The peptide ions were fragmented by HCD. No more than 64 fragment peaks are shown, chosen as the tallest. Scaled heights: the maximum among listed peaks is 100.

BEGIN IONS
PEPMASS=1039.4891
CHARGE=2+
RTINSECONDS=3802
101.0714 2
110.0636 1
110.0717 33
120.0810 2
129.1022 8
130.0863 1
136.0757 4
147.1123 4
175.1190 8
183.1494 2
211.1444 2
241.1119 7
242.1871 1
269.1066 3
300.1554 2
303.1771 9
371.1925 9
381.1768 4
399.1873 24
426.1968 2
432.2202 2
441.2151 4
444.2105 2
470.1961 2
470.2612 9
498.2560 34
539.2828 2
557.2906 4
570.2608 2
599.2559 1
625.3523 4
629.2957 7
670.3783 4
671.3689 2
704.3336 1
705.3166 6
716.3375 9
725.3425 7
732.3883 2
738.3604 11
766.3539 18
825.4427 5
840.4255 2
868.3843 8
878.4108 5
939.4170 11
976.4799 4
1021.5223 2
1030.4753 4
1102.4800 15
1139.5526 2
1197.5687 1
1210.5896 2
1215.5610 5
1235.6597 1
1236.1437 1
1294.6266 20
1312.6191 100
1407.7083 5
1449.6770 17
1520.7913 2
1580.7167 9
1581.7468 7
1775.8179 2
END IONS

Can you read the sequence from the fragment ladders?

The precursor sits at m/z 1039.4891 with charge 2+, so the neutral mass is 2076.964 Da.

Starting from water plus a proton (19.018), the y series reads from the C-terminus:
y1 175.1190: +156.1012 = R
y2 303.1771: +128.0581 = Q
y3 432.2202: +129.0431 = E
y? 705.3166: +273.0964 = tentatively C(+57.02) + L/I, or S + W, order unknown
y? 868.3843: +163.0677 = Y
y? 939.4170: +71.0327 = A
y? 1102.4800: +163.0630 = Y
y? 1215.5610: +113.0810 = L/I
y? 1312.6191: +97.0581 = P
y? 1449.6770: +137.0579 = H
y? 1580.7167: +131.0397 = M
The gap from the last y ion to the whole peptide (MH+) is 497.25, which corresponds to residues not identified by this step

b ladder as read from the N-terminus, with a proton (1.007) as the base:
b? 399.1873: +398.1800 = residues not identified by this step
b? 498.2560: +99.0687 = V
b? 629.2957: +131.0397 = M
b? 766.3539: +137.0582 = H
b? 1139.5526: +373.1987 = residues not identified by this step
b? 1210.5896: +71.0370 = A

From these steps alone: {398.1800}VMHPLYAY{273.0964}EQR. I and L are not distinguished.

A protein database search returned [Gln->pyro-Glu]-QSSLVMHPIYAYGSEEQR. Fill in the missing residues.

398.1800: [Gln->pyro-Glu]-QSSL, 398.180 by calculation
273.0964: GSE, 273.096 by calculation
Calculated mass 2076.957 Da; observed 2076.964 Da.

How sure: 99%
Fragment matches:
| m/z | ion |
|---|---|
| 1312.6191 | y11 |
| 498.2560 | b5 |
| 110.0717 | immonium H |
| 399.1873 | b4 |
| 766.3539 | b7 |
| 1449.6770 | y12 |
| 1102.4800 | y9 |
| 738.3604 | a7 |
| 939.4170 | y8 |
| 303.1771 | y2 |
| 470.2612 | a5 |
| 371.1925 | a4 |
| 1580.7167 | y13 |
| 716.3375 | y12-H2O++ |
| 175.1190 | y1 |
| 868.3843 | y7 |
| 629.2957 | b6 |
| 725.3425 | y12++ |
| 241.1119 | int MH-CO |
| 705.3166 | y6 |
| 1215.5610 | y10 |
| 381.1768 | b4-H2O |
| 136.0757 | immonium Y |
| 1030.4753 | prec-H2O++ |
| 269.1066 | int MH |
| 183.1494 | int PI-CO |
| 101.0714 | immonium Q |
| 1210.5896 | b11 |
| 1139.5526 | b10 |
| 211.1444 | int PI |
| 432.2202 | y3 |